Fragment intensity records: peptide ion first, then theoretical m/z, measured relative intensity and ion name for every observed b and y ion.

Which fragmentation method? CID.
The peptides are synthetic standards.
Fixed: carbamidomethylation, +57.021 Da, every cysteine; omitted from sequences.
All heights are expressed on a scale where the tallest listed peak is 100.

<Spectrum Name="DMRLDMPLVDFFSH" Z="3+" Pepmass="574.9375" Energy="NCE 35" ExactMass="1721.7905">
<mz_values>243.109 258.634 326.640 376.174 381.667 390.177 430.194 432.716 481.243 486.736 516.260 536.270 537.246 546.763 593.783 604.276 631.287 652.273 660.818 667.318 738.869 740.852 751.341 762.327 784.368 804.389 864.425 961.478 972.464</mz_values>
<intensity_values>62 2 9 13 7 11 36 2 38 60 11 100 53 40 16 4 11 73 11 16 13 62 47 40 42 4 7 4 22</intensity_values>
<annotation>"y2" "b4^2+" "y5^2+" "y6^2+" "b6^2+" "y3" "b7^2+" "y7^2+" "y8^2+" "b8^2+" "b4" "b9^2+" "y4" "y9^2+" "b10^2+" "y10^2+" "b5" "y5" "y11^2+" "b11^2+" "y12^2+" "b12^2+" "y6" "b6" "b13^2+" "y13^2+" "y7" "y8" "b8"</annotation>
</Spectrum>

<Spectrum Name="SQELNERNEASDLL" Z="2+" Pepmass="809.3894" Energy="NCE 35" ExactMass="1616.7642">
<mz_values>245.186 345.140 360.213 429.209 447.245 458.225 518.282 550.752 572.267 586.271 629.787 647.325 687.300 701.310 743.842 761.368 765.873 857.411 917.469 971.454 1046.511 1100.497 1160.554 1171.534 1258.566 1273.638 1373.593 1402.681</mz_values>
<intensity_values>2 3 2 2 3 3 3 2 3 6 7 2 58 6 100 3 3 5 5 5 4 14 7 20 9 4 6 3</intensity_values>
<annotation>"y2" "b3" "y3" "b7^2+" "y4" "b4" "y5" "b9^2+" "b5" "b10^2+" "b11^2+" "y6" "b12^2+" "b6" "b13^2+" "y7" "y13^2+" "b7" "y8" "b8" "y9" "b9" "y10" "b10" "b11" "y11" "b12" "y12"</annotation>
</Spectrum>

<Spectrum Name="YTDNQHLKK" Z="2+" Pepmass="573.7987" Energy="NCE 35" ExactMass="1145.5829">
<mz_values>265.118 275.208 384.230 388.292 436.698 441.743 492.267 500.746 525.351 622.247 759.306 767.452 872.390 882.479 1000.485</mz_values>
<intensity_values>41 18 24 35 18 47 100 24 59 6 29 41 41 47 88</intensity_values>
<annotation>"b2" "y2" "y6^2+" "y3" "b7^2+" "y7^2+" "y8^2+" "b8^2+" "y4" "b5" "b6" "y6" "b7" "y7" "b8"</annotation>
</Spectrum>

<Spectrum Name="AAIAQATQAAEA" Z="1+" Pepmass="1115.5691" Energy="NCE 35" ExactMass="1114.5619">
<mz_values>455.261 526.298 590.278 627.346 661.315 755.405 789.374 826.442 860.411 897.479 973.495 1026.521 1044.532</mz_values>
<intensity_values>1 4 3 8 2 18 3 45 4 49 2 100 4</intensity_values>
<annotation>"b5" "b6" "y6" "b7" "y7" "b8" "y8" "b9" "y9" "b10" "y10" "b11" "y11"</annotation>
</Spectrum>

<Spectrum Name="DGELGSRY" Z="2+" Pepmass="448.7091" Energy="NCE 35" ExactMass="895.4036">
<mz_values>173.056 182.081 298.164 302.098 338.182 358.172 362.685 391.196 415.182 425.214 472.204 482.236 559.236 595.320 715.337 724.362</mz_values>
<intensity_values>7 11 1 41 3 4 3 1 42 13 5 100 2 53 15 2</intensity_values>
<annotation>"b2" "y1" "y5^2+" "b3" "y2" "b7^2+" "y6^2+" "y7^2+" "b4" "y3" "b5" "y4" "b6" "y5" "b7" "y6"</annotation>
</Spectrum>

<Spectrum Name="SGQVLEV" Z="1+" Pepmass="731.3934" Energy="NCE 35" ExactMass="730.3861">
<mz_values>273.119 360.213 372.188 459.281 485.272 587.340 614.314</mz_values>
<intensity_values>6 1 15 3 49 2 100</intensity_values>
<annotation>"b3" "y3" "b4" "y4" "b5" "y5" "b6"</annotation>
</Spectrum>

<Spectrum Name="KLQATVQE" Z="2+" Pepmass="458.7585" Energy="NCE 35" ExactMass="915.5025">
<mz_values>148.060 242.186 276.119 321.203 370.245 375.187 385.232 441.282 476.235 542.330 547.272 641.398 675.331 769.457</mz_values>
<intensity_values>30 7 32 3 50 25 32 48 13 30 33 62 5 100</intensity_values>
<annotation>"y1" "b2" "y2" "b6^2+" "b3" "y3" "b7^2+" "b4" "y4" "b5" "y5" "b6" "y6" "b7"</annotation>
</Spectrum>

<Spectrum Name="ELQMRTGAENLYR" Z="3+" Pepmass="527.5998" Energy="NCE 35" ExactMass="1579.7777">
<mz_values>175.119 226.137 243.134 283.158 329.671 338.182 347.680 371.193 380.195 383.198 408.705 411.709 444.224 451.266 462.233 502.233 508.745 540.283 565.309 605.803 622.309 658.334 669.833 694.352 703.840 726.375 765.389 822.410 923.458</mz_values>
<intensity_values>5 4 5 8 1 49 11 11 1 8 8 7 5 21 15 5 3 48 47 100 4 3 55 37 1 3 11 8 4</intensity_values>
<annotation>"y1" "y3^2+" "b2" "y4^2+" "b5^2+" "y2" "y5^2+" "b3" "b6^2+" "y6^2+" "b7^2+" "y7^2+" "b8^2+" "y3" "y8^2+" "b4" "b9^2+" "y9^2+" "y4" "y10^2+" "b11^2+" "b5" "y11^2+" "y5" "b12^2+" "y12^2+" "y6" "y7" "y8"</annotation>
</Spectrum>

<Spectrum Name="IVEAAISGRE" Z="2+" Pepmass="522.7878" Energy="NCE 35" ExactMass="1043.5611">
<mz_values>213.160 316.672 342.202 413.239 416.712 448.215 466.246 484.277 561.299 632.336 703.373 832.416 931.484</mz_values>
<intensity_values>34 2 17 25 21 4 9 40 71 47 41 100 3</intensity_values>
<annotation>"b2" "y6^2+" "b3" "b4" "y8^2+" "y4" "y9^2+" "b5" "y5" "y6" "y7" "y8" "y9"</annotation>
</Spectrum>

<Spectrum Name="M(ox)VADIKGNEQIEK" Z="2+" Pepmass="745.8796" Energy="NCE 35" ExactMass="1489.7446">
<mz_values>247.111 276.155 318.148 389.239 433.175 473.254 487.734 517.298 529.796 546.259 551.763 587.309 608.306 622.828 646.341 672.362 674.354 731.376 760.384 817.405 845.419 945.500 974.461 1058.584 1102.520 1173.611 1215.604 1244.648 1343.717 1344.646</mz_values>
<intensity_values>12 12 27 15 54 4 8 19 12 27 8 8 4 42 8 12 8 12 12 88 8 100 12 58 8 35 15 19 4 15</intensity_values>
<annotation>"b2" "y2" "b3" "y3" "b4" "y8^2+" "b9^2+" "y4" "y9^2+" "b5" "b10^2+" "y10^2+" "b11^2+" "y11^2+" "y5" "y12^2+" "b6" "b7" "y6" "y7" "b8" "y8" "b9" "y9" "b10" "y10" "b11" "y11" "y12" "b12"</annotation>
</Spectrum>

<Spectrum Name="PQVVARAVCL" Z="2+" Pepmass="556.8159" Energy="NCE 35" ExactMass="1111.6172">
<mz_values>226.119 292.133 325.187 326.200 361.719 391.201 411.253 424.255 444.260 462.238 491.269 495.293 508.289 618.339 651.394 689.376 722.431 788.445 821.499 887.513 981.530 1015.572</mz_values>
<intensity_values>63 48 42 7 3 6 7 18 6 3 93 7 4 13 7 38 11 78 87 100 3 5</intensity_values>
<annotation>"b2" "y2" "b3" "b6^2+" "b7^2+" "y3" "b8^2+" "b4" "y8^2+" "y4" "b9^2+" "b5" "y9^2+" "y5" "b6" "y6" "b7" "y7" "b8" "y8" "b9" "y9"</annotation>
</Spectrum>

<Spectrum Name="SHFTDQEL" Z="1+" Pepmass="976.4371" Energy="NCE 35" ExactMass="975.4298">
<mz_values>372.167 473.214 504.230 588.241 605.278 716.300 752.346 845.342 889.405</mz_values>
<intensity_values>14 6 1 31 6 42 21 100 4</intensity_values>
<annotation>"b3" "b4" "y4" "b5" "y5" "b6" "y6" "b7" "y7"</annotation>
</Spectrum>

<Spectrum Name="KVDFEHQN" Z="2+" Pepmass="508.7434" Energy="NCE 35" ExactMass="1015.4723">
<mz_values>228.171 245.637 261.119 343.198 378.687 395.162 398.178 442.717 444.696 490.266 527.221 619.309 674.289 756.367 789.316 884.426 888.385</mz_values>
<intensity_values>4 12 8 10 8 4 14 100 10 27 6 8 16 45 27 16 37</intensity_values>
<annotation>"b2" "b4^2+" "y2" "b3" "b6^2+" "y6^2+" "y3" "b7^2+" "y7^2+" "b4" "y4" "b5" "y5" "b6" "y6" "b7" "y7"</annotation>
</Spectrum>